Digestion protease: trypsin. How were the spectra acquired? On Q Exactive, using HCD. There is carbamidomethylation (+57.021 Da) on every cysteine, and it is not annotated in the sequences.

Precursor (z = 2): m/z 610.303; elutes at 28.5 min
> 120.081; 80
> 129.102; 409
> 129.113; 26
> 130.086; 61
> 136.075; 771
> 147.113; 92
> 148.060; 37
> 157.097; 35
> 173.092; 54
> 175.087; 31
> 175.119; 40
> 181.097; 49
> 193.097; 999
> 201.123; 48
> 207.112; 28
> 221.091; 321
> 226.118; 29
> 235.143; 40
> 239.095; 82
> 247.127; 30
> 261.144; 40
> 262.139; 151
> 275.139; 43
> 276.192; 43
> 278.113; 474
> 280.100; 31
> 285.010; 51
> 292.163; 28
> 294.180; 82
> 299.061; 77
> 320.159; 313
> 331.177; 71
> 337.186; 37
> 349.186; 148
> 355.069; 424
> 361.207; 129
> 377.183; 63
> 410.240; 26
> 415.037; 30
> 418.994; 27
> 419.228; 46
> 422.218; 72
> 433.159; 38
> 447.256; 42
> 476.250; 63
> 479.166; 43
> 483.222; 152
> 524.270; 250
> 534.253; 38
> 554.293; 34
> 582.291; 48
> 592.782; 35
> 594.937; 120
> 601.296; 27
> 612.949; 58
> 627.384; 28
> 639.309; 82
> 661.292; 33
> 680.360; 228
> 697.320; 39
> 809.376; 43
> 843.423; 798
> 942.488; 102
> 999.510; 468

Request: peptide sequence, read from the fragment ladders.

The uncharged mass of the precursor at m/z 610.303 (2+) is 1218.591 Da.

y series read C-terminus first; origin at water plus a proton (19.018):
y1 147.113: +128.095 = K
y2 262.139: +115.026 = D
y3 361.207: +99.068 = V
y4 524.270: +163.063 = Y
y(n) 680.360: +156.090 = a gap, perhaps R, or G + V
y(n) 843.423: +163.063 = Y
y(n) 942.488: +99.065 = V
y(n) 999.510: +57.022 = G
Subtracting the last y ion from MH+: 220.09 = a gap, perhaps G + Y

The b ions, taken from the N-terminus, build up from a proton (1.007):
b2 221.091: +220.084 = a gap, perhaps G + Y
b3 278.113: +57.022 = G
b4 377.183: +99.070 = V

Putting the steps together: {220.084}GVY{156.090}YVDK. This is not a full sequence.

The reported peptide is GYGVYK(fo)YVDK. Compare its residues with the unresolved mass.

220.084: GY, 220.085 by calculation
156.090: K(fo), 156.090 by calculation
Its calculated mass is 1218.592 Da, and the precursor gives 1218.591.

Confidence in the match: very likely
Assigned peaks:
y1-H2O+: 129.102
y1-NH3+: 130.086
imm Y: 136.075
y1+: 147.113
internal GV: 157.097
a2+: 193.097
b2+: 221.091
y2+: 262.139
b3+: 278.113
internal YK(fo)-CO: 292.163
internal YK(fo): 320.159
a4+: 349.186
y3+: 361.207
b4+: 377.183
internal VYK(fo): 419.228
y6++: 422.218
internal GVYK(fo): 476.250
internal YK(fo)Y: 483.222
y4+: 524.270
internal K(fo)YVD: 534.253
internal VYK(fo)Y: 582.291
parent-H2O++: 601.296
y5+: 680.360
y6+: 843.423
y7+: 942.488
y8+: 999.510